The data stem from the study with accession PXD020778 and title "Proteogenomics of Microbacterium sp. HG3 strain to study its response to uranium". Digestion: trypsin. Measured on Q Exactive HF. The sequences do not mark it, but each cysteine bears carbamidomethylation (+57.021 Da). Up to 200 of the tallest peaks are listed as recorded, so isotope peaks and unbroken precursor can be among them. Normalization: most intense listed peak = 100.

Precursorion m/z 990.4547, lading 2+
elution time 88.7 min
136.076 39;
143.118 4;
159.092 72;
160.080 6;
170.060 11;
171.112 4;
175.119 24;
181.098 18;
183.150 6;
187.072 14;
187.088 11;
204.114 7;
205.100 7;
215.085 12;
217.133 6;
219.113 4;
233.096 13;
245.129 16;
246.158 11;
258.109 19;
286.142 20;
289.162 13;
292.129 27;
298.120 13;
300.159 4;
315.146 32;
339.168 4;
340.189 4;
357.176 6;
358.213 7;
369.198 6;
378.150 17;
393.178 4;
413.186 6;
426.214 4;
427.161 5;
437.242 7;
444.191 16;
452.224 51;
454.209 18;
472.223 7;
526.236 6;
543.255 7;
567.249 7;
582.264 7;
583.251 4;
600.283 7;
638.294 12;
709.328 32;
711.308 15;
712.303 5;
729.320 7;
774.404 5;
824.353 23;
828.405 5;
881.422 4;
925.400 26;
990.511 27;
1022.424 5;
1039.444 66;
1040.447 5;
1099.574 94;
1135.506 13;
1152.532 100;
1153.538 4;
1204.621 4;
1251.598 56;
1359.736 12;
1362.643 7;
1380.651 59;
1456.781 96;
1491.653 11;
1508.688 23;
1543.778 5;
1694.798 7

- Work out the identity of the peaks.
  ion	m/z
y1+	175.119
y3+	289.162
y4+	452.224
y5+	567.249
y6+	638.294
y7+	709.328
y8+	824.353
y9+	925.400
y10+	1039.444
y11+	1152.532
y12+	1251.598
y13+	1380.651
y14+	1508.688
y15+	1694.798
b2+	187.072
b3+	286.142
b4+	472.223
b5+	600.283
b6+	729.320
b7+	828.405
y10-NH3+	1022.424
y11-NH3+	1135.506
y13-H2O+	1362.643
y14-NH3+	1491.653
b4-H2O+	454.209
b5-H2O+	582.264
b5-NH3+	583.251
b6-H2O+	711.308
b6-NH3+	712.303
int(QE)	258.109
int(WQ)	315.146
int(QEV-H2O)	339.168
int(QEV)	357.176
int(WQE)	444.191
int(VWQE)	543.255
Y immonium	136.076
W immonium	159.092
y10+ M+1	1040.447
y11+ M+1	1153.538

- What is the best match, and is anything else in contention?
  EGVWQEVLNTDAADYGGR - very strong

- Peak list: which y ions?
  y1, y3, y4, y5, y6, y7, y8, y9, y10, y11, y12, y13, y14 and y15.

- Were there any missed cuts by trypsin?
  It has none.

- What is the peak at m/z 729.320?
  mz=729.320; ion=b6+; description=the first 6 residues (EGVWQE), charge 1+